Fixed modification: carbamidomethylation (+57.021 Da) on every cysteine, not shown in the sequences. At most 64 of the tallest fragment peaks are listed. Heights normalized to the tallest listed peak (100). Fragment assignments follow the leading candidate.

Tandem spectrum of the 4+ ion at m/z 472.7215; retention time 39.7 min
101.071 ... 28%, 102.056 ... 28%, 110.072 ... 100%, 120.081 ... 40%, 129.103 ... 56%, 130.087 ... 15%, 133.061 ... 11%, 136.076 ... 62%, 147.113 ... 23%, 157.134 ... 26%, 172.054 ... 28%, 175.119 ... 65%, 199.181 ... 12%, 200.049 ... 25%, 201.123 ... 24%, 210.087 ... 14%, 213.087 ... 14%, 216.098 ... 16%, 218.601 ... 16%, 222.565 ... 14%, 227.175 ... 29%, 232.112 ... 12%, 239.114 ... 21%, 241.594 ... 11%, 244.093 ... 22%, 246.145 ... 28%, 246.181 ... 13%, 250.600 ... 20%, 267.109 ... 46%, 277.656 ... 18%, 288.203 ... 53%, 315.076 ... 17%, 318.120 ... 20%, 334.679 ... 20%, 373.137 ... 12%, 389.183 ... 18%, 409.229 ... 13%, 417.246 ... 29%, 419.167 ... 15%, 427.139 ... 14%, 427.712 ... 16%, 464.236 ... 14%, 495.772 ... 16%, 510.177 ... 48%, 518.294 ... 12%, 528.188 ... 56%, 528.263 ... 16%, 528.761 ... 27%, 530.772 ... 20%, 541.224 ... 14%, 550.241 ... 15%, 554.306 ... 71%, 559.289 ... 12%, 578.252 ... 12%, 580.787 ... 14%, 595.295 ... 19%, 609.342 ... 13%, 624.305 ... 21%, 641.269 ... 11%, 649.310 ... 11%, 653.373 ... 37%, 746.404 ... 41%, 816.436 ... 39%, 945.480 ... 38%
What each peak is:
175.119: y_1
288.203: y_2
417.246: y_3
554.306: y_4
277.656: y_4^2+
653.373: y_5
816.436: y_6
945.480: y_7
580.787: y_9^2+
624.305: y_10^2+
267.109: b_2
427.139: b_3
528.188: b_4
641.269: b_5
464.236: y_7-18^2+
528.263: y_8-18^2+
528.761: y_8-17^2+
510.177: b_4-18
239.114: a_2
201.123: internal LS
216.098: internal SQ
101.071: imm. Q
102.056: imm. E
110.072: imm. H
136.076: imm. Y
Best match: HECTLSSQEYVHELR
Probability correct: 0.99
Formula: C79H122N24O28S
Theoretical neutral mass: 1886.8581 Da
Error: -0.6 ppm
Explained intensity: 55%
Cleavages seen: 12 of 14
Measured neutral mass: 1886.857 Da

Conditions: Sample origin: Homo sapiens. Conditions of this sample: material: bladder tissue; method: LC-MS/MS, Q Exactive HF. Peptides were produced with trypsin as the protease. Fragmentation by HCD.